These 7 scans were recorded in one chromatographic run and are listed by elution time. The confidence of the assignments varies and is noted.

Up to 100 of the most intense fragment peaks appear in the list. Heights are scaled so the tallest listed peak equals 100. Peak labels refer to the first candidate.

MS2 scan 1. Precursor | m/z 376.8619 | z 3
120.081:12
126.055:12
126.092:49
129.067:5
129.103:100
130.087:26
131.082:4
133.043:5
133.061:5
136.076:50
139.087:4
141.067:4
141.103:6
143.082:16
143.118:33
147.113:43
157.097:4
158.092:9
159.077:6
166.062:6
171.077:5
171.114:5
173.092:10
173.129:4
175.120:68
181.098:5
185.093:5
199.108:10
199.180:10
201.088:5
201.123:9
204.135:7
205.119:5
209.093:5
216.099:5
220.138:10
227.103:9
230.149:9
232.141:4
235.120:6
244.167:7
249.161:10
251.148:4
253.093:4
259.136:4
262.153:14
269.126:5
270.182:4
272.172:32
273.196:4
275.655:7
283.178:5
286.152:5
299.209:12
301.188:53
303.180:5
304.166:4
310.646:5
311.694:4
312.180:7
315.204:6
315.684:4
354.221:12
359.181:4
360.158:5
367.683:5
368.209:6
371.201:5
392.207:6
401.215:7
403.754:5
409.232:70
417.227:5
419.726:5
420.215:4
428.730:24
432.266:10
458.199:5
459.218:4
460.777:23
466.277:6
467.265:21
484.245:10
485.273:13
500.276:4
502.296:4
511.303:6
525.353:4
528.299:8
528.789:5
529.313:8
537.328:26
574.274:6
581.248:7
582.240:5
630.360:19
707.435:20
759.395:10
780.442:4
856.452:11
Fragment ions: 175.120 is y1+; 272.172 is y2+; 401.215 is y3+; 529.313 is y4+; 630.360 is y5+; 315.684 is y5++; 759.395 is y6+; 856.452 is y7+; 428.730 is y7++; 143.082 is b2+; 158.092 is y1-NH3+; 511.303 is y4-H2O+; 371.201 is y6-H2O++; 419.726 is y7-H2O++; 420.215 is y7-NH3++; 484.245 is y8-H2O++
Suggested sequence: AAEPETKEPR picked at isotope +1
How sure: 99%
Alternative assignments: -
PTMs: none
Formula: C47H78N14O18
Matched intensity: 20%
Bond coverage: 8 of 9
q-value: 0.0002
Order not fixed by the main ion series: none

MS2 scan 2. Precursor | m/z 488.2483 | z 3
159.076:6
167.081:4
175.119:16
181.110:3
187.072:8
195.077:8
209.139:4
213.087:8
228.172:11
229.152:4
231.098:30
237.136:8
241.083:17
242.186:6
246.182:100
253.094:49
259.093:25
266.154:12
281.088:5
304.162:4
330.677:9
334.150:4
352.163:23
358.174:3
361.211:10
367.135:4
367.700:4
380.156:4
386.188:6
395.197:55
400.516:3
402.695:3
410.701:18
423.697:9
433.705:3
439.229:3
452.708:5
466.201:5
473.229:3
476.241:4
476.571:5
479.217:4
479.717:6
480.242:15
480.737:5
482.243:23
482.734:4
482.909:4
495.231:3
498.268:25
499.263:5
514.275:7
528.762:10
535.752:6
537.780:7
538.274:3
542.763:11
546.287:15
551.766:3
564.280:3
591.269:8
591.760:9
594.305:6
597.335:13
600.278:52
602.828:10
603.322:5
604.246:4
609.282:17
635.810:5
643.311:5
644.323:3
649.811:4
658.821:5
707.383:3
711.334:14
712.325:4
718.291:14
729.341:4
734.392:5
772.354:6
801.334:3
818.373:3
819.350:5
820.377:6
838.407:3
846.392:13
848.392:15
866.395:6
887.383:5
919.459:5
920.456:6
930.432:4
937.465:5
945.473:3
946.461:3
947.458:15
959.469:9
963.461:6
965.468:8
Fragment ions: 246.182 is y2+; 361.211 is y3+; 181.110 is y3++; 498.268 is y4+; 597.335 is y5+; 734.392 is y6+; 367.700 is y6++; 963.461 is y8+; 482.243 is y8++; 546.287 is y9++; 602.828 is y10++; 259.093 is b2+; 729.341 is b6+; 866.395 is b7+; 433.705 is b7++; 965.468 is b8+; 551.766 is b9++; 609.282 is b10++; 658.821 is b11++; 228.172 is y2-H2O+; 229.152 is y2-NH3+; 473.229 is y8-H2O++; 537.780 is y9-NH3++; 594.305 is y10-NH3++; 241.083 is b2-H2O+; 711.334 is b6-H2O+; 712.325 is b6-NH3+; 848.392 is b7-H2O+; 947.458 is b8-H2O+; 542.763 is b9-H2O++; 600.278 is b10-H2O++; 649.811 is b11-H2O++; 231.098 is a2+; 838.407 is a7+; 209.139 is internal HV-CO; 237.136 is internal HV; 242.186 is internal IK; 253.094 is internal N(deam)H; 352.163 is internal N(deam)HV; 358.174 is internal KNN(deam); 367.135 is internal NN(deam)H; 495.231 is internal KNN(deam)H
Suggested sequence: EEIKNN(deam)HVHDVK
How sure: 50%
Alternative assignments: EEIKN(deam)NHVHDVK - 50%
These differ only in where the modification sits.
Source protein: Arylphorin (733005, Q1HPP4)

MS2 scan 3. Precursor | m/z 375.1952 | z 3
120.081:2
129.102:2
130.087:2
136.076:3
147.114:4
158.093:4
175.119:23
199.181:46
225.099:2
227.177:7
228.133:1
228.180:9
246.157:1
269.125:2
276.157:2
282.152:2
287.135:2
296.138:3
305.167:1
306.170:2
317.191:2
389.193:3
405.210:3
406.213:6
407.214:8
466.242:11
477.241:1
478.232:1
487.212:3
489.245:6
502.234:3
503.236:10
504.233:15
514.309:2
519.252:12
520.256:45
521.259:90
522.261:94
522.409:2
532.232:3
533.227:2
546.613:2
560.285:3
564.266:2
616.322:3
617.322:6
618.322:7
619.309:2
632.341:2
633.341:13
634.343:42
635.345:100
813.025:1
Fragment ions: 175.119 is y1+; 246.157 is y2+; 317.191 is y3+; 489.245 is y5+; 560.285 is y6+; 225.099 is b2+; 296.138 is b3+; 466.242 is b5+; 282.152 is b6++; 634.343 is b7+; 158.093 is y1-NH3+; 405.210 is y9-H2O++; 616.322 is b7-H2O+; 617.322 is b7-H2O+ 13C; 635.345 is b7+ 13C
Suggested sequence: SHALGPADGAAR picked at isotope +1
How sure: 99%
Alternative assignments: -
PTMs: none
Formula: C46H75N17O16
Matched intensity: 34%
Bond coverage: 8 of 11
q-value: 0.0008
Source protein: Leucine carboxyl methyltransferase 1 (A0A8R2DMN2)
Order not fixed by the main ion series: S1-H2, L4-G5, D8-G9

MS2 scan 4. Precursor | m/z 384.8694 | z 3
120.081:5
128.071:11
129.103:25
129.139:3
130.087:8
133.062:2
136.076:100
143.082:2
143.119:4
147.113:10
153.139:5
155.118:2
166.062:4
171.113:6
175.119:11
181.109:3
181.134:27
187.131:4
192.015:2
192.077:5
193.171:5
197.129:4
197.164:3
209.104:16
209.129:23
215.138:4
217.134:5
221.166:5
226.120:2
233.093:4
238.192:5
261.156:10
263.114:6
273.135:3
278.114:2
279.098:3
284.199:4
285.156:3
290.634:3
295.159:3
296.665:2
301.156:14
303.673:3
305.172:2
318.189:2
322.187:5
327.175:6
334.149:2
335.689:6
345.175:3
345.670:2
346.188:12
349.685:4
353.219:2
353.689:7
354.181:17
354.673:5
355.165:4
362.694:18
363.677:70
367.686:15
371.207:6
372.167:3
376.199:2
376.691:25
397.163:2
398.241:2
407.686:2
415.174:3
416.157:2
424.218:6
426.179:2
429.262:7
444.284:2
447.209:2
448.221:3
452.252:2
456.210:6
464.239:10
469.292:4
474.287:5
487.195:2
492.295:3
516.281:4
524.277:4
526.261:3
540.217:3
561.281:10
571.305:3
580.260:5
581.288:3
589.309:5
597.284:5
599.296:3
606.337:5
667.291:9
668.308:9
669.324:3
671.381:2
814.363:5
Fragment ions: 175.119 is y1+; 580.260 is y4+; 290.634 is y4++; 667.291 is y5+; 334.149 is y5++; 814.363 is y6+; 407.686 is y6++; 456.210 is y7++; 447.209 is y7-H2O++; 120.081 is immonium F
Suggested sequence: KIPFSHH(ox)DR
How sure: 25%
Alternative assignments: KIPFSH(ox)HDR - 10%
These differ only in where the modification sits.

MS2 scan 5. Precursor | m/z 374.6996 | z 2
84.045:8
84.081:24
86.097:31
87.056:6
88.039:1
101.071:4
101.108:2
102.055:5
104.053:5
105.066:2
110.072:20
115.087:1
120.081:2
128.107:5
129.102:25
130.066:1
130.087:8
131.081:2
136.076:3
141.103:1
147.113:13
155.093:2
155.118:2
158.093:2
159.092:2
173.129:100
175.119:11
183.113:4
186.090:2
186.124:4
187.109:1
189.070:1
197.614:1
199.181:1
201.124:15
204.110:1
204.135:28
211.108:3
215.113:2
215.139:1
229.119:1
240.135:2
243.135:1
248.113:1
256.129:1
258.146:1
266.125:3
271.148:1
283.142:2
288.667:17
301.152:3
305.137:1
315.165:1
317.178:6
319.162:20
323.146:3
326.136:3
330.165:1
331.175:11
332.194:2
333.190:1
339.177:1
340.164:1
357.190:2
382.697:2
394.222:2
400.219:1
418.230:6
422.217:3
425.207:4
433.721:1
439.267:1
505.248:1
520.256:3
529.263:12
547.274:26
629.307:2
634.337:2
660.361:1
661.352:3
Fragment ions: 147.113 is y1+; 204.135 is y2+; 319.162 is y3+; 418.230 is y4+; 547.274 is y5+; 660.361 is y6+; 201.124 is b2+; 330.165 is b3+; 129.102 is y1-H2O+; 130.087 is y1-NH3+; 186.124 is y2-H2O+; 187.109 is y2-NH3+; 301.152 is y3-H2O+; 400.219 is y4-H2O+; 529.263 is y5-H2O+; 183.113 is b2-H2O+; 173.129 is a2+; 211.108 is internal EV-H2O; 215.139 is internal IE-CO; 229.119 is internal EV; 243.135 is internal IE; 84.045 is immonium E-H2O; 84.081 is immonium K-NH3; 86.097 is immonium L/I; 88.039 is immonium D; 101.108 is immonium K; 102.055 is immonium E
Suggested sequence: SIEVDGK picked at isotope +1
How sure: 99%
Alternative assignments: -
PTMs: none
Formula: C31H54N8O13
Matched intensity: 68%
Bond coverage: 6 of 6
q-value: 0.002
Source protein: Ras-related GTP-binding protein Rab11 (Q19KB8)
Order not fixed by the main ion series: none

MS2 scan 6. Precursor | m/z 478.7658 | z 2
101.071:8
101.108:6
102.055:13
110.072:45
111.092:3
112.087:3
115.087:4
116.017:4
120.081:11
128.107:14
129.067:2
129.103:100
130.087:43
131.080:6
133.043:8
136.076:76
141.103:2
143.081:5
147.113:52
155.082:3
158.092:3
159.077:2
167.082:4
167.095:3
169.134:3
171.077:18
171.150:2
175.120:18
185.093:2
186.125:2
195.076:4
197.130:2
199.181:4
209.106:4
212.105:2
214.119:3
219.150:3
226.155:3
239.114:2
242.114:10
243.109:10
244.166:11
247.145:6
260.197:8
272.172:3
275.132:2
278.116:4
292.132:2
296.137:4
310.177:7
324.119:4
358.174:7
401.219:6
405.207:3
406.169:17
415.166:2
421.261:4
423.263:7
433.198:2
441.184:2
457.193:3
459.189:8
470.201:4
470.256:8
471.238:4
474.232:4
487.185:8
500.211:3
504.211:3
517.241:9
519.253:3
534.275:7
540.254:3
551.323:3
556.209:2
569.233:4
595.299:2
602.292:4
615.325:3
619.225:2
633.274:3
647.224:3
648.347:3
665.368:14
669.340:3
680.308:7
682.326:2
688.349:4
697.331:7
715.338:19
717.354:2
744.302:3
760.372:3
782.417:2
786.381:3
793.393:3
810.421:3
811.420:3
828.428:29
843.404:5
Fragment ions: 147.113 is y1+; 260.197 is y2+; 423.263 is y3+; 551.323 is y4+; 665.368 is y5+; 828.428 is y6+; 534.275 is b4+; 697.331 is b5+; 810.421 is b6+; 129.103 is y1-H2O+; 130.087 is y1-NH3+; 648.347 is y5-NH3+; 517.241 is b4-NH3+; 680.308 is b5-NH3+; 793.393 is b6-NH3+; 101.108 is a1+; 669.340 is a5+; 470.256 is prec-NH3++; 101.071 is immonium Q; 136.076 is immonium Y
Suggested sequence: KYNQYLK
How sure: 98%
Alternative assignments: -
PTMs: none
Formula: C45H69N11O12
Matched intensity: 48%
Bond coverage: 6 of 6
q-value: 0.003
Order not fixed by the main ion series: none

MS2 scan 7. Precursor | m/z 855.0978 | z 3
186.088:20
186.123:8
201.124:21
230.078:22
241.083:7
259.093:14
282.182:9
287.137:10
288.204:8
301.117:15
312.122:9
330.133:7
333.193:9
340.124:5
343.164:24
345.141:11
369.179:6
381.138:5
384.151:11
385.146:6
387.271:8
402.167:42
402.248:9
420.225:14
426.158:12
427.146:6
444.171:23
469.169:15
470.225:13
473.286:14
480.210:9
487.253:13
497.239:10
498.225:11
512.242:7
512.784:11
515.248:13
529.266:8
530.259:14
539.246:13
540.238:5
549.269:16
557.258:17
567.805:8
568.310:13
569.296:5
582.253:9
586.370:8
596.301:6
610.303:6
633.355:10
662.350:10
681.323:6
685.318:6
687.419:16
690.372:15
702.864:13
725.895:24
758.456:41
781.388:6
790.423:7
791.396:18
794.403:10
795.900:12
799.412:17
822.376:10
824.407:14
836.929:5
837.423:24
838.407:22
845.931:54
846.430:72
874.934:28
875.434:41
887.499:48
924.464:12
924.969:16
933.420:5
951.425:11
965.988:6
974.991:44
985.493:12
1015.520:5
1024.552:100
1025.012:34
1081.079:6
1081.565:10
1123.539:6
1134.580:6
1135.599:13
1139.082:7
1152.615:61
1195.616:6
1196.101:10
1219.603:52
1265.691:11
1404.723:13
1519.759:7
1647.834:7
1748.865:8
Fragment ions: 333.193 is y2+; 420.225 is y3+; 549.269 is y4+; 662.350 is y5+; 799.412 is y6+; 985.493 is y7+; 1219.603 is y9+; 610.303 is y9++; 1404.723 is y11+; 702.864 is y11++; 1519.759 is y12+; 795.900 is y13++; 824.407 is y14++; 1748.865 is y15+; 874.934 is y15++; 924.464 is y16++; 974.991 is y17++; 1081.079 is y19++; 1195.616 is y21++; 287.137 is b3+; 402.167 is b4+; 515.248 is b5+; 965.988 is y17-H2O++; 1015.520 is y18-H2O++; 384.151 is b4-H2O+; 497.239 is b5-H2O+; 498.225 is b5-NH3+; 596.301 is b6-H2O+; 487.253 is a5+; 301.117 is internal AND; 343.164 is internal NDL; 345.141 is internal TGAD; 875.434 is y15++ 13C; 924.969 is y16++ 13C
Suggested sequence: TANDLVTVTGADGKPHWHIESWK picked at isotope +1
How sure: 99%
Alternative assignments: -
PTMs: none
Formula: C115H172N32O35
Matched intensity: 34%
Bond coverage: 18 of 22
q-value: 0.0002
Source protein: Juvenile hormone binding protein (an0128, Q402D8)
Order not fixed by the main ion series: T1-A2, G13-K14, P15-H16, W22-K23

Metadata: Sample: Bombyx mori. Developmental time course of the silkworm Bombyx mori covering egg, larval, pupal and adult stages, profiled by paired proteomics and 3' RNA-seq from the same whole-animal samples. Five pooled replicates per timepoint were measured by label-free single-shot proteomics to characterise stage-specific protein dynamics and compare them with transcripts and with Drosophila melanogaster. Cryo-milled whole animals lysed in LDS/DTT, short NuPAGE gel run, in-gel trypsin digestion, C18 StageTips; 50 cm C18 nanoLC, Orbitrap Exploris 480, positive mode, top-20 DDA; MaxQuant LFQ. Sample details: material: whole animal; time: pupa, day 3 post-pupation; stage: pupa. The enzyme used for digestion was trypsin. Instrument used: Orbitrap Exploris 480. Fragmentation used: HCD.